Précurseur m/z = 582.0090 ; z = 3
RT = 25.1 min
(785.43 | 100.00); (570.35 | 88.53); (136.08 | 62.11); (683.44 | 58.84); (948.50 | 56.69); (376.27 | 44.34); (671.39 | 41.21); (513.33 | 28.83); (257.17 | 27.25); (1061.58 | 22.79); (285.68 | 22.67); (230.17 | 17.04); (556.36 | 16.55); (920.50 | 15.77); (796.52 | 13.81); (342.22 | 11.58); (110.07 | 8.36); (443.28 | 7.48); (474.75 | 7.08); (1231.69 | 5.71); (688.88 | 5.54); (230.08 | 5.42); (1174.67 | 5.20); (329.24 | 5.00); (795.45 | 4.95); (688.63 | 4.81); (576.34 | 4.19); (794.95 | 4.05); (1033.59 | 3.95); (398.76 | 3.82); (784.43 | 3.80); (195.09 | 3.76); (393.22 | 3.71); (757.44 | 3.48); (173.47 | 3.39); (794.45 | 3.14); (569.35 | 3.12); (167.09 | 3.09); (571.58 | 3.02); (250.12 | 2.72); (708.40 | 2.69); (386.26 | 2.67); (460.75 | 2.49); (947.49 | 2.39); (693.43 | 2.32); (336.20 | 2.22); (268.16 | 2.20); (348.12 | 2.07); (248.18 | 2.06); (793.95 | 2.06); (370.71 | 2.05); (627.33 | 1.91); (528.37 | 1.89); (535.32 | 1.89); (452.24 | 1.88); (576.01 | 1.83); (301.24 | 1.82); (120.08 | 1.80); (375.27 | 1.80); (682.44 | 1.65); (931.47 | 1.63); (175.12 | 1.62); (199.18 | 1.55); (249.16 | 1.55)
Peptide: [TMT6plex]-VGGLDNYLLGHK[TMT6plex] - very strong
Mods: a TMT 6/10/11-plex tag on the N-terminus and a TMT 6/10/11-plex tag on K12
Elemental formula: C74[13C]8H132N18[15N]2O21
Calculated monoisotopic mass: 1743.0085 Da
Precursor mass error: -1.9 ppm
Intensity explained: 89%
Bonds covered: 11 of 11
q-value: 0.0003
From protein: Large ribosomal subunit protein bL28m (CTHT_0000620, G0RYU6)
Residues: 127-138
Residues whose order the peaks leave open: none
Marked peaks: 376.27 (y1), 513.33 (y2), 257.17 (y2++), 570.35 (y3), 285.68 (y3++), 683.44 (y4), 342.22 (y4++), 796.52 (y5), 398.76 (y5++), 708.40 (y11++), 329.24 (b1), 386.26 (b2), 443.28 (b3), 556.36 (b4), 671.39 (b5), 785.43 (b6), 948.50 (b7), 1061.58 (b8), 1174.67 (b9), 1231.69 (b10), 931.47 (b7-NH3), 301.24 (a1), 528.37 (a4), 757.44 (a6), 920.50 (a7), 1033.59 (a8), 576.01 (precursor-H2O+++), 576.34 (precursor-NH3+++), 167.09 (int GH-CO), 195.09 (int GH), 230.08 (int DN), 110.07 (Imm-H), 136.08 (Imm-Y), 230.17 (whole tag)

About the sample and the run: Sample from Thermochaetoides thermophila. Conditions of this sample: strain: CGMCC 3.17990; material: mycelium; medium: CCM medium; time: 3 days growth; temperature: 30, 50 and 55 °C mixed in one TMT set; fraction: 17. Proteolysis: trypsin. Fragment spectra were generated by HCD and measured on Q Exactive Plus.